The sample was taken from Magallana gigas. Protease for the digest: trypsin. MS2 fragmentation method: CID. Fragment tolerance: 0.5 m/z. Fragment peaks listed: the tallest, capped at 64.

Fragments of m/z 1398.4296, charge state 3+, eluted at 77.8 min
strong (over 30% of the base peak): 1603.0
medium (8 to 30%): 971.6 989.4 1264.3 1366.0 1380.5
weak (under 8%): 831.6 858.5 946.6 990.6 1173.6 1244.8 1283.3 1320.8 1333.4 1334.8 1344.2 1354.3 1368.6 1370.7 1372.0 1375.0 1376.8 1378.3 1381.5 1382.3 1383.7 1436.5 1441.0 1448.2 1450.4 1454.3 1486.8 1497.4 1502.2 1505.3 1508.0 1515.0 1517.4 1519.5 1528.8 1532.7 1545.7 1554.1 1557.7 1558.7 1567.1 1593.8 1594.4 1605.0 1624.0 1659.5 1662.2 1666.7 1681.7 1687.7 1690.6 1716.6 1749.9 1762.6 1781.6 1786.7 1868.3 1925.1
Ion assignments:
- y29^2, 1603.0
- b10, 989.4
- y23^2, 1264.3
- b10-H2O, 971.6
- b36^2, 1925.1
- b26^2, 1354.3
- y10, 1173.6
- y32^2, 1716.6
- y13, 1486.8
- y8, 946.6
- y30^2, 1659.5
- y24^2, 1320.8
- y7, 831.6
Peptide candidates: {"LSLYTALGGIPPEQLLPVMLDVGTNNEALLNDPLYIGLR": "90%"}
Modified residues: none
Chemical formula: C191H310N46O57S
Calculated monoisotopic mass: 4192.2494 Da
Mass error: +4.2 ppm
Bond coverage: 10 of 38
Precursor neutral mass: 4192.267 Da
Order not shown by the fragments: L1-L7, P11-L15, P17-N26, E27-L29, L30-N31, P33-I36, G37-R39